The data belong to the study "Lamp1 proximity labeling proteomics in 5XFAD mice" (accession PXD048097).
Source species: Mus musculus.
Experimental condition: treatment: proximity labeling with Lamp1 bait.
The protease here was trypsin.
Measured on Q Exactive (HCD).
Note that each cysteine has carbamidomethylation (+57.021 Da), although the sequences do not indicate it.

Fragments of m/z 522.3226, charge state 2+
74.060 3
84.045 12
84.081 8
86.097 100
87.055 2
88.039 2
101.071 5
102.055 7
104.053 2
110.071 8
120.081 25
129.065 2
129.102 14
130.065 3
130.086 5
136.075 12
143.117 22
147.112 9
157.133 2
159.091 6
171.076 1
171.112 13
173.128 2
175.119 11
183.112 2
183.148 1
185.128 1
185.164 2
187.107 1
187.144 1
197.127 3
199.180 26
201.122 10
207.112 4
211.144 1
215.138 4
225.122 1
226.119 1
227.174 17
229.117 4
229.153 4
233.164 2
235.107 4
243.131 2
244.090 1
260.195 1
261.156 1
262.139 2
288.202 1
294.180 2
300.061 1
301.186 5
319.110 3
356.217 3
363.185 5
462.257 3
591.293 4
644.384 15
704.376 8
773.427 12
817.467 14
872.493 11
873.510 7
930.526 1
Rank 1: LLLLEVTDK (confidence 0.70) / ILLISEDLK (confidence 0.30)
Different peptides fit this precursor.
Neutral mass: 1042.631 Da
Marked peaks (best match): 147.112 y1, 262.139 y2, 363.185 y3, 462.257 y4, 591.293 y5, 704.376 y6, 817.467 y7, 227.174 b2, 129.102 y1-18, 130.086 y1-17, 199.180 a2, 173.128 VT-28 internal, 183.112 VT-18 internal, 201.122 VT internal, 215.138 LE-28 internal, 225.122 LE-18 internal, 229.117 EV internal, 243.131 LE internal, 356.217 LLE internal, 74.060 immonium T, 84.045 immonium E-18, 84.081 immonium K-17, 86.097 immonium L/I, 88.039 immonium D, 102.055 immonium E